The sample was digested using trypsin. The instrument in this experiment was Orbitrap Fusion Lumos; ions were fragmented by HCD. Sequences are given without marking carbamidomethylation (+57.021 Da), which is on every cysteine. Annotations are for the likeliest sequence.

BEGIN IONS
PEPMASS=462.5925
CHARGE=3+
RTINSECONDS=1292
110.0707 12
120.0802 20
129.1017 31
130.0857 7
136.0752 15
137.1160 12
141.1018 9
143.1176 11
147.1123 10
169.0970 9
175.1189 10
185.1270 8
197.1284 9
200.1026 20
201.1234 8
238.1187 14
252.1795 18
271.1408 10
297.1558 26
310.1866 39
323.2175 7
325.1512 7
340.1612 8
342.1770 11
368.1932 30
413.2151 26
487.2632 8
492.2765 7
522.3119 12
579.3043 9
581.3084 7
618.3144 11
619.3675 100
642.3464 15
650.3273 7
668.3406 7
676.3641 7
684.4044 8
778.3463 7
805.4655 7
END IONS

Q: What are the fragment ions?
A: y1-H2O = 137.1160; internal AP-CO = 141.1018; internal AP = 169.0970; internal VP = 197.1284; b2 = 200.1026; y2 = 252.1795; b3 = 271.1408; internal PAQ = 297.1558; y6++ = 310.1866; y3 = 323.2175; b4-NH3 = 325.1512; b4 = 342.1770; internal PAQA = 368.1932; b5 = 413.2151; y5 = 522.3119; b7 = 581.3084; y6 = 619.3675; b8-H2O = 650.3273; b8 = 668.3406; y8 = 805.4655

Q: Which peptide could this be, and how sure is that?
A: AQAAAPASVPAQAPK[Label:13C(6)15N(2)] - 99%

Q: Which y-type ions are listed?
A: y2, y3, y5, y6 and y8.

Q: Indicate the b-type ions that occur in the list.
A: b2, b3, b4, b5, b7 and b8.

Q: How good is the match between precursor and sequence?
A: That is an error of +0.2 ppm, since the calculated m/z is 462.5924.